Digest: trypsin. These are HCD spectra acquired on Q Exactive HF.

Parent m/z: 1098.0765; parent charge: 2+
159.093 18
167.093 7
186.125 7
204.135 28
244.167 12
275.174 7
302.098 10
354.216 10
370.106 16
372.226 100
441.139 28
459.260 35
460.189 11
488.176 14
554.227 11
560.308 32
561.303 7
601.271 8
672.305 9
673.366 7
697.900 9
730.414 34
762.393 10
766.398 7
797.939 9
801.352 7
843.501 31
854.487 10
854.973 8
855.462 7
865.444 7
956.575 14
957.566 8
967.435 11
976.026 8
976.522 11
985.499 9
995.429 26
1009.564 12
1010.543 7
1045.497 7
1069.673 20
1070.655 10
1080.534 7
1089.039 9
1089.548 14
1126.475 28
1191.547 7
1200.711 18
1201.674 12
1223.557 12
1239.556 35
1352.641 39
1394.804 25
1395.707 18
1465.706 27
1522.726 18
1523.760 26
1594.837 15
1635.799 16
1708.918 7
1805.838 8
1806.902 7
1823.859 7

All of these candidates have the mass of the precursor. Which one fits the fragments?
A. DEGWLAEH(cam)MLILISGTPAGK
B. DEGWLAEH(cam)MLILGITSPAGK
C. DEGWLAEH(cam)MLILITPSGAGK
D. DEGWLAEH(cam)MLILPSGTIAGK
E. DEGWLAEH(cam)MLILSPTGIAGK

It's B: DEGWLAEH(cam)MLILGITSPAGK. b and y ions with a match: 24 for A, 28 for B, 23 for C, 23 for D and 23 for E.

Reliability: 0.90
Ions assigned: y2 +GK at 204.14; y3 +A at 275.17; y4 +P at 372.23; y5 +S at 459.26; y6 +T at 560.31; y8 +GI at 730.41; y9 +L at 843.50; y10 +I at 956.58; y11 +L at 1069.67; y12 +M at 1200.71; y13 +H(cam) at 1394.80; y13²⁺ at 697.90; y15 +AE at 1594.84; y15²⁺ at 797.94; y16²⁺ +L at 854.49; y18²⁺ +GW at 976.03; b3 +DEG at 302.10; b4 +W at 488.18; b5 +L at 601.27; b6 +A at 672.31; b7 +E at 801.35; b8 +H(cam) at 995.43; b9 +M at 1126.48; b10 +L at 1239.56; b11 +I at 1352.64; b12 +L at 1465.71; b13 +G at 1522.73; b14 +I at 1635.80; y2-H2O at 186.13; y4-H2O at 354.22; a4 at 460.19; a8 at 967.44; prec-H2O²⁺ at 1089.04; prec-NH3²⁺ at 1089.55; imm W at 159.09; y18²⁺ 13C at 976.52